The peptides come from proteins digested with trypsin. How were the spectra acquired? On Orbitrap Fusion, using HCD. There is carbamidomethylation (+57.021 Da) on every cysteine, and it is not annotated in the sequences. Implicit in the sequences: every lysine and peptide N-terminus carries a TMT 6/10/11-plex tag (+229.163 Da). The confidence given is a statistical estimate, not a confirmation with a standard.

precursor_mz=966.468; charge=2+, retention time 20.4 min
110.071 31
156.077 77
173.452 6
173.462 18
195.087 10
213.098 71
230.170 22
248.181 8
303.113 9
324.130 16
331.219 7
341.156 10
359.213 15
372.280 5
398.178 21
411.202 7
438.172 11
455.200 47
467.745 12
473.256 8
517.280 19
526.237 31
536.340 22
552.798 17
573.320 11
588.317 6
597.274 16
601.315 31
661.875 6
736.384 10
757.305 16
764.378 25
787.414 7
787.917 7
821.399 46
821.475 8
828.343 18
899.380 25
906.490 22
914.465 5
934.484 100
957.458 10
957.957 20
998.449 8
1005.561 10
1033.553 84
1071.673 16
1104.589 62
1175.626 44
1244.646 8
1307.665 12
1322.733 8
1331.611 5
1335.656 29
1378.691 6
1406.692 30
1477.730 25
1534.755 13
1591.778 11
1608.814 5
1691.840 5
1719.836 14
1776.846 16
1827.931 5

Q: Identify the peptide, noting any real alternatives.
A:
- EGGQYGLVAACAAGGQGH (99%)

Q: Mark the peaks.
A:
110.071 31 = H immonium
156.077 77 = y1
173.452 6 = ?
173.462 18 = ?
195.087 10 = y2-18
213.098 71 = y2
230.170 22 = whole tag
248.181 8 = ?
303.113 9 = internal AAC
324.130 16 = y3-17
331.219 7 = a1
341.156 10 = y3
359.213 15 = b1
372.280 5 = ?
398.178 21 = y4
411.202 7 = ?
438.172 11 = y5-17
455.200 47 = y5
467.745 12 = ?
473.256 8 = b3
517.280 19 = ?
526.237 31 = y6
536.340 22 = ?
552.798 17 = ?
573.320 11 = a4
588.317 6 = ?
597.274 16 = y7
601.315 31 = b4
661.875 6 = ?
736.384 10 = a5
757.305 16 = y8
764.378 25 = b5
787.414 7 = ?
787.917 7 = ?
821.399 46 = b6
821.475 8 = ?
828.343 18 = y9
899.380 25 = y10
906.490 22 = a7
914.465 5 = ?
934.484 100 = b7
957.458 10 = precursor-18^2
957.957 20 = precursor-17^2
998.449 8 = y11
1005.561 10 = a8
1033.553 84 = b8
1071.673 16 = ?
1104.589 62 = b9
1175.626 44 = b10
1244.646 8 = ?
1307.665 12 = a11
1322.733 8 = ?
1331.611 5 = y14
1335.656 29 = b11
1378.691 6 = a12
1406.692 30 = b12
1477.730 25 = b13
1534.755 13 = b14
1591.778 11 = b15
1608.814 5 = ?
1691.840 5 = a16
1719.836 14 = b16
1776.846 16 = b17
1827.931 5 = ?

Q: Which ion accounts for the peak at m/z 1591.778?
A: That peak, m/z 1591.778, is b15: the first 15 residues (EGGQYGLVAACAAGG), charge 1+.

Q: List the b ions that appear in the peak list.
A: b1, b3, b4, b5, b6, b7, b8, b9, b10, b11, b12, b13, b14, b15, b16 and b17.

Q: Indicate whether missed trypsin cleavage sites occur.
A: None were missed.

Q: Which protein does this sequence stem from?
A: Trifunctional enzyme subunit beta, mitochondrial (HADHB, P55084), residues 448 to 465.